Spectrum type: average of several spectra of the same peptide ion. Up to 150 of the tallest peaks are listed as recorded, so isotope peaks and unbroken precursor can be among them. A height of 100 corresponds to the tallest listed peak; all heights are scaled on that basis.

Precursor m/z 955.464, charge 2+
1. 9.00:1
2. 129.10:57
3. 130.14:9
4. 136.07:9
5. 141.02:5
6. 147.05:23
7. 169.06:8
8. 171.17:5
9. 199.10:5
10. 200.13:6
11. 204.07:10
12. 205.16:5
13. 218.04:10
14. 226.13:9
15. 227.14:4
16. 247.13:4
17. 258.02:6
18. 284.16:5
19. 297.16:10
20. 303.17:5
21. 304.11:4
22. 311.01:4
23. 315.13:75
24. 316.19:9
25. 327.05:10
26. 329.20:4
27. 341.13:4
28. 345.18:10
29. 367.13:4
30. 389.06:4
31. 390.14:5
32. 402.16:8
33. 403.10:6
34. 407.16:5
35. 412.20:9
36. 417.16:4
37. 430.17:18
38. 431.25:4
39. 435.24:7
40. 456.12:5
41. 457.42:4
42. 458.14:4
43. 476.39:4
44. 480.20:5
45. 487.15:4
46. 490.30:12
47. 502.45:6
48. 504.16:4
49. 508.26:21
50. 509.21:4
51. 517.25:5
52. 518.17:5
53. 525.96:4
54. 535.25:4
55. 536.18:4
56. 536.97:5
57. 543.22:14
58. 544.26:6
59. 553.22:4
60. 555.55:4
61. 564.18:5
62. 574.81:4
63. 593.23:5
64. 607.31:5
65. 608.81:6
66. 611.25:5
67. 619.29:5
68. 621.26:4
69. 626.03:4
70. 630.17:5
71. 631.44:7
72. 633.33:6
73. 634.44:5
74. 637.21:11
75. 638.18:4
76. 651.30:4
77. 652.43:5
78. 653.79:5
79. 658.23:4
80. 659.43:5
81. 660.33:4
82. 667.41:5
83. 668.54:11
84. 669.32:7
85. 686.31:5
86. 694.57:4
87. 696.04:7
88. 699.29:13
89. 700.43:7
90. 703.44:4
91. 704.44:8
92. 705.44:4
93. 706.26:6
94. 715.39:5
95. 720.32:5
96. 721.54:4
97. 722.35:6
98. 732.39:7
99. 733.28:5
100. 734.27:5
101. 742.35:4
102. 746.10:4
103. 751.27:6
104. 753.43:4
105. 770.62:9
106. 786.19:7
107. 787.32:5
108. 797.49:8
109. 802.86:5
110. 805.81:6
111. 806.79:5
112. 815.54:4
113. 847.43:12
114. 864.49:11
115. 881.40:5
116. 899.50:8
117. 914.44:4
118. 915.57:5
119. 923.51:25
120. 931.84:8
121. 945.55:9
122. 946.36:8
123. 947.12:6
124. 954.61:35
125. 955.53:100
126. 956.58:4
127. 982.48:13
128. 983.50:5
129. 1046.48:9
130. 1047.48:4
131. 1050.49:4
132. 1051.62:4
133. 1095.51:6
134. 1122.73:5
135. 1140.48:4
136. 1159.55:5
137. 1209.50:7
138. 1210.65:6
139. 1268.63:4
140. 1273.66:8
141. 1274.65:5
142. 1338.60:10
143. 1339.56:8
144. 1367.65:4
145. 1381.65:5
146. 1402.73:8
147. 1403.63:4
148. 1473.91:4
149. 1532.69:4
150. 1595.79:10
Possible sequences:
- TDKYENLM[Oxidation]EAGVIDPAK, probability 99%
Molecular formula: C82H132N20O30S | Cleavages seen: 14 of 16
Peaks accounted for: 147.05 is y1 | 218.04 is y2 | 315.13 is y3 | 430.17 is y4 | 543.22 is y5 | 699.29 is y7 | 770.62 is y8 | 899.50 is y9 | 1046.48 is y10 | 1159.55 is y11 | 1273.66 is y12 | 1402.73 is y13 | 345.18 is b3 | 508.26 is b4 | 637.21 is b5 | 751.27 is b6 | 864.49 is b7 | 1140.48 is b9 | 1268.63 is b11 | 1367.65 is b12 | 1595.79 is b14 | 129.10 is y1-H2O | 297.16 is y3-H2O | 412.20 is y4-H2O | 753.43 is y8-NH3 | 881.40 is y9-H2O | 199.10 is b2-H2O | 327.05 is b3-H2O | 490.30 is b4-H2O | 619.29 is b5-H2O | 734.27 is b6-NH3 | 480.20 is a4 | 847.43 is b7-NH3 or y15++ | 136.07 is imm Y | 431.25 is y4 M+1 | 509.21 is b4 M+1 | 544.26 is y5 M+1 | 638.18 is b5 M+1 | 700.43 is y7 M+1 | 1047.48 is y10 M+1 | 1274.65 is y12 M+1 | 1403.63 is y13 M+1

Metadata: Organism: Zea mays. Peptide fragmentation: HCD. Fragment tolerance: 0.5 m/z.